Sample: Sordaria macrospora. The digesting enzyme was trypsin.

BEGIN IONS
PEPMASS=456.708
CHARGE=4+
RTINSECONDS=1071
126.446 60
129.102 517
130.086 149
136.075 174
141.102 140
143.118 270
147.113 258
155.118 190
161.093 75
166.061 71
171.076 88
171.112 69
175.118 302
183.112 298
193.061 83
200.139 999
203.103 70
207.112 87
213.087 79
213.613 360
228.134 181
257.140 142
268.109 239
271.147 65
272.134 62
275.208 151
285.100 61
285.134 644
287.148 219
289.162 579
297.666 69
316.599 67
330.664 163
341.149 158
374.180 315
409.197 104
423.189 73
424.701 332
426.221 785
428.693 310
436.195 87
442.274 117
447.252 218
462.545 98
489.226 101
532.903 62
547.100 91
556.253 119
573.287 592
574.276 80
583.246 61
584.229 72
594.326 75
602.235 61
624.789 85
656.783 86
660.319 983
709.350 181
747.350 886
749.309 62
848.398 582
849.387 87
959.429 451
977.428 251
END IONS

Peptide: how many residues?
It has 15 residues.

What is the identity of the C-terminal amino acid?
R (arginine).

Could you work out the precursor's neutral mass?
1822.803 Da, i.e. (m/z − 1.00728) × 4.

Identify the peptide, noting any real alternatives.
NLFHM[Oxidation]STETSSFHNR, probability 99%

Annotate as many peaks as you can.
y1 175.118
y2 289.162
y3 426.221
y3++ 213.613
y4 573.287
y4++ 287.148
y5 660.319
y5++ 330.664
y6 747.350
y6++ 374.180
y7 848.398
y7++ 424.701
y8 977.428
y8++ 489.226
y11++ 656.783
y13+++ 532.903
b2 228.134
y2-NH3 272.134
y3-NH3 409.197
y8-H2O 959.429
a2 200.139
int. FH-CO 257.140
int. HM[Oxidation] 285.100
int. FH 285.134
int. TSSF 423.189

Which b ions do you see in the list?
b2.

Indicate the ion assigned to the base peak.
At m/z 200.139: a2, corresponding to the first 2 residues (NL), charge 1+, minus CO.

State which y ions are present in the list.
y1, y2, y3, y4, y5, y6, y7, y8, y11 and y13.

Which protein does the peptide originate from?
Exo-1,4-beta-D-glucosaminidase (SMACR_05835, A0A8S8ZJT7), residues 577 to 591.